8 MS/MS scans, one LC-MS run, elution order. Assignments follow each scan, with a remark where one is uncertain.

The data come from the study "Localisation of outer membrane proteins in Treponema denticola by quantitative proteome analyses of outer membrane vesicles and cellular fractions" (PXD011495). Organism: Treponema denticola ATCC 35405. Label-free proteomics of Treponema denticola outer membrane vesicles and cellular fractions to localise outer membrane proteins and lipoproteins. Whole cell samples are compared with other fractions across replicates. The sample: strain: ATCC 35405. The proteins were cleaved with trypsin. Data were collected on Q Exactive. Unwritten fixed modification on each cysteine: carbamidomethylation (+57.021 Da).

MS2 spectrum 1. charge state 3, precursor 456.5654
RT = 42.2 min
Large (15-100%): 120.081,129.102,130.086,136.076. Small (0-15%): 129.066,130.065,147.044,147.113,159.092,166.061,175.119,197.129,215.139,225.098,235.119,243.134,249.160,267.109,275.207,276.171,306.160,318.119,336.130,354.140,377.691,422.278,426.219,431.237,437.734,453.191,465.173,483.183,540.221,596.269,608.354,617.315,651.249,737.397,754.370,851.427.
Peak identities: F immonium at 120.081, y_1-18 at 129.102, y_1-17 at 130.086, Y immonium at 136.076, y_1 at 147.113, W immonium at 159.092, int LE-28 at 215.139, int SH at 225.098, int LE at 243.134, a_2 at 249.160, int HE at 267.109, y_2 at 275.207, int FK at 276.171, int ESH-18 at 336.130, int ESH at 354.140, y_3 at 422.278, y_6^2+ at 437.734, int HEW at 453.191, int ESHE at 483.183, int SHEW at 540.221, y_4 at 608.354, y_5 at 737.397
Rank 1: YLESHEWFKK at M+1 - 99%
Molecular formula: C66H91N15O17
Monoisotopic mass: 1365.6717 Da

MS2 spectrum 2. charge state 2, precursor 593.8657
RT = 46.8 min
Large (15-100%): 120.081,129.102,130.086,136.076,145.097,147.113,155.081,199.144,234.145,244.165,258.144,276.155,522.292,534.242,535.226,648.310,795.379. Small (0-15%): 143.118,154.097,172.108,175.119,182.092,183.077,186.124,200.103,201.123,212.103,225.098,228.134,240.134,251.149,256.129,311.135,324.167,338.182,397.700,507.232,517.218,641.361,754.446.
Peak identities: y_1-18 at 129.102, y_1-17 at 130.086, y_1 at 147.113, b_2 at 186.124, y_2 at 234.145, b_6 at 641.361, b_7 at 754.446
Rank 1: KGEINVLVVSK at M+1 - 99%
Molecular formula: C53H96N14O16
Monoisotopic mass: 1184.7129 Da

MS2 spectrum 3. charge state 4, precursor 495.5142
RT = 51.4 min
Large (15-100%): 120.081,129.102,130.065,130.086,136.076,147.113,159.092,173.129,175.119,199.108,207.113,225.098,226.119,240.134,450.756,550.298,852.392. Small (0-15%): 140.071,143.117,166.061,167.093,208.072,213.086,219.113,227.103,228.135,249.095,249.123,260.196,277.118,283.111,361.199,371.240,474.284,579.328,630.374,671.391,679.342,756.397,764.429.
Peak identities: F immonium at 120.081, W immonium at 159.092, y_1 at 175.119, b_2 at 225.098, y_3 at 371.240, y_7^2+ at 450.756, y_9^2+ at 579.328, y_11^2+ at 671.391, y_12^2+ at 764.429
Rank 1: SHPEWALKEPFREPVR at M+1 - 90%
Molecular formula: C91H136N26O24
Monoisotopic mass: 1977.0221 Da

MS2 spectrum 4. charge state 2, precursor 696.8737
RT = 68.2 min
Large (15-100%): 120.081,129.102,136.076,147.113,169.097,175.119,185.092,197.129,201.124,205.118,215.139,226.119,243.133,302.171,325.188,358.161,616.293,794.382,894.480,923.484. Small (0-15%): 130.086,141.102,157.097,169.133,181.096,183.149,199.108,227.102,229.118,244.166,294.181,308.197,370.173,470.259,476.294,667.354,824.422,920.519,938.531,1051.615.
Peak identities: y_2 at 205.118, b_2-18 at 226.119, b_2-17 at 227.102, int VPP at 294.181, y_3 at 302.171, int PPI at 308.197, y_5 at 470.259, b_6 at 616.293, b_9 at 923.484
Rank 1: KN(deam)GTDVPPIPAPSV - 65%

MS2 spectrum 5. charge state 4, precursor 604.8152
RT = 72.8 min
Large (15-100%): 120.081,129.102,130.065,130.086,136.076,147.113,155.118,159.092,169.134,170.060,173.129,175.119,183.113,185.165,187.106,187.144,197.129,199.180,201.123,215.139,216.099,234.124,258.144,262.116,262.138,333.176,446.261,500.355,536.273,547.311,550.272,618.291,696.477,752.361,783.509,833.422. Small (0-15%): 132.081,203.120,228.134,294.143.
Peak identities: F immonium at 120.081, y_1-18 at 129.102, y_1-17 at 130.086, y_1 at 147.113, y_2 at 262.138, y_3 at 333.176, y_4 at 446.261, y_5 at 547.311, b_10^2+ at 550.272
Rank 1: HGKDINFMGVIVTNENVTLADK at M+1 - 90%
Molecular formula: C105H171N29O34S
Monoisotopic mass: 2414.2264 Da

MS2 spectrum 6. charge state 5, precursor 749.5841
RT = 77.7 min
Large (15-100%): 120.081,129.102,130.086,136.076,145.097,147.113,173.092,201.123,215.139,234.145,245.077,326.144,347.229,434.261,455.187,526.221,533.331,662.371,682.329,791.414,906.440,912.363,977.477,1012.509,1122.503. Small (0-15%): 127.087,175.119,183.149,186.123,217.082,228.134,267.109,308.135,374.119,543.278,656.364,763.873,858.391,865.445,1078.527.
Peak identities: y_1-18 at 129.102, y_1-17 at 130.086, Y immonium at 136.076, int TA-28 at 145.097, y_1 at 147.113, int TA at 173.092, int GK at 186.123, int SL at 201.123, int LT at 215.139, int ED-28 at 217.082, int AGV at 228.134, y_2 at 234.145, int ED at 245.077, int HE at 267.109, b_3-18 at 308.135, b_3 at 326.144, y_3 at 347.229, int DEE at 374.119, y_4 at 434.261, b_4 at 455.187, b_5 at 526.221, y_5 at 533.331, y_6 at 662.371, b_14^2+ at 763.873, y_7 at 791.414, y_8 at 906.440, b_9 at 912.363, y_9 at 977.477, y_10 at 1078.527, b_11 at 1122.503
Rank 1: TSHEAGVDDPIKLYLQEIGKEDLLTADEEVSLSK at M+1 - 90%
Molecular formula: C163H264N40O60
Monoisotopic mass: 3741.8836 Da

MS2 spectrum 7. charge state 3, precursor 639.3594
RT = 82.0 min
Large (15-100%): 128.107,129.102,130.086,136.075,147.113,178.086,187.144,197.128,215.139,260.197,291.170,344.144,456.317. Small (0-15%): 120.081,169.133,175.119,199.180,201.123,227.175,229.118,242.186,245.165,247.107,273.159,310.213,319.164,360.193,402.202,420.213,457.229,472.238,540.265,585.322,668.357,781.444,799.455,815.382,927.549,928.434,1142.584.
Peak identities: a_1 at 128.107, y_1-18 at 129.102, y_1-17 at 130.086, Y immonium at 136.075, y_1 at 147.113, int PV-28 at 169.133, int TL-28 at 187.144, int PV at 197.128, int LI-28 at 199.180, int ID-28 at 201.123, int TL at 215.139, int LI at 227.175, int ID at 229.118, y_2-18 at 242.186, y_2 at 260.197, a_2 at 291.170, int PVI at 310.213, b_2 at 319.164, int IDD at 344.144, b_3-18 at 402.202, b_3 at 420.213, y_4 at 456.317, int LIDD at 457.229, int DDIK at 472.238, y_7-18 at 781.444, y_7 at 799.455, y_8 at 927.549
Rank 1: (ac)-LYTLIDDIKDLDPVIK - 40%

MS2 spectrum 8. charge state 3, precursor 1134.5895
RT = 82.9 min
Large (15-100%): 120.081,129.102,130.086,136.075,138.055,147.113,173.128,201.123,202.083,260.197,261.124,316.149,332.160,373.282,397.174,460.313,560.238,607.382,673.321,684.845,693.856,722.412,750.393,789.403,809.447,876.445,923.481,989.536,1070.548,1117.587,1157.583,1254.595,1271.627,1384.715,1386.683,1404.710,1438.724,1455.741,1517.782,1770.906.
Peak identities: F immonium at 120.081, y_1-18 at 129.102, y_1-17 at 130.086, Y immonium at 136.075, y_1 at 147.113, int SL-28 at 173.128, int SL at 201.123, int NS at 202.083, y_2 at 260.197, int PY at 261.124, int LSD at 316.149, int PYA at 332.160, y_3 at 373.282, y_4 at 460.313, y_5 at 607.382, b_14-18^2+ at 693.856, y_6 at 722.412, b_15-18^2+ at 750.393, b_7 at 789.403, y_7 at 809.447, b_8 at 876.445, y_8 at 923.481, b_9 at 989.536, y_9 at 1070.548, b_11 at 1117.587, y_10 at 1157.583, y_11-17 at 1254.595, y_11 at 1271.627, y_12 at 1384.715, b_14-18 at 1386.683, b_14 at 1404.710, y_13-17 at 1438.724, y_13 at 1455.741, b_15 at 1517.782, y_16 at 1770.906
Rank 1: LKDTPYASLGAEASILSDIALNSFNSDFSLLK at M+1 - 98%
Molecular formula: C153H242N36O51
Monoisotopic mass: 3399.7450 Da